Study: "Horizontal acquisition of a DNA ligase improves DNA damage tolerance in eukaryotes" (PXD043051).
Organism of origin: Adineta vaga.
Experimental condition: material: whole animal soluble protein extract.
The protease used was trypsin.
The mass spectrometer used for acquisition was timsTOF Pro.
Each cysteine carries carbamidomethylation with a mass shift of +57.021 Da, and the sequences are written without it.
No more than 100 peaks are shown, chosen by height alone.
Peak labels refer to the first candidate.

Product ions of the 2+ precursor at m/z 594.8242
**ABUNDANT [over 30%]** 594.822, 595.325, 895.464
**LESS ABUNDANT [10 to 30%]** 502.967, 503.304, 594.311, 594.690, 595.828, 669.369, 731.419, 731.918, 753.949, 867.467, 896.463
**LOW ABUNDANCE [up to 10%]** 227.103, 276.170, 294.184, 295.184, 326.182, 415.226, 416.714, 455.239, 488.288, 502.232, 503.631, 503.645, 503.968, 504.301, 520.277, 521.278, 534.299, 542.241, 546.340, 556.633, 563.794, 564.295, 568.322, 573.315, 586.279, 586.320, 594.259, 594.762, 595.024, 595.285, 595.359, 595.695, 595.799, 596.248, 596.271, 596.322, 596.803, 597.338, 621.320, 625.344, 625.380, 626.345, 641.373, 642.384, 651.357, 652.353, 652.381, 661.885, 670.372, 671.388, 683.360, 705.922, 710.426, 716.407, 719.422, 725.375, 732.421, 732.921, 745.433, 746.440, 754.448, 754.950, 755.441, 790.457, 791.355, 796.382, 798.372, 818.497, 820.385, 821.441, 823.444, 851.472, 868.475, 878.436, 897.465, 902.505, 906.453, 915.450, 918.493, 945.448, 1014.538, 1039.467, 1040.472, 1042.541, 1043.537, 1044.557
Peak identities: y2 at 294.184, y4 at 520.277, y5 at 621.320, y7 at 821.441, y8 at 918.493, b4 at 455.239, b5 at 568.322, b6 at 669.369, b8 at 895.464, b9 at 1042.541, y2-H2O at 276.170, y6-H2O at 716.407, y9-H2O at 1014.538, b6-H2O at 651.357, b6-H2O++ at 326.182, b8-NH3 at 878.436, a6 at 641.373, a8 at 867.467, precursor++ at 594.822, y2 iso1 at 295.184, y4 iso1 at 521.278, precursor++ iso1 at 595.325, b6 iso1 at 670.372, a8 iso1 at 868.475, b8 iso1 at 896.463, b8 iso2 at 897.465, b9 iso1 at 1043.537
Peptide matches: {"RNPSLTPEFK": "99%"}
PTMs: none | Monoisotopic mass: 1187.6299 Da | Error: +3.3 ppm | Share of listed intensity explained: 48% | Bonds covered: 7 of 9 | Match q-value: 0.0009 | Neutral mass: 1187.634 Da | Order not shown by the fragments: R1-N2, P7-E8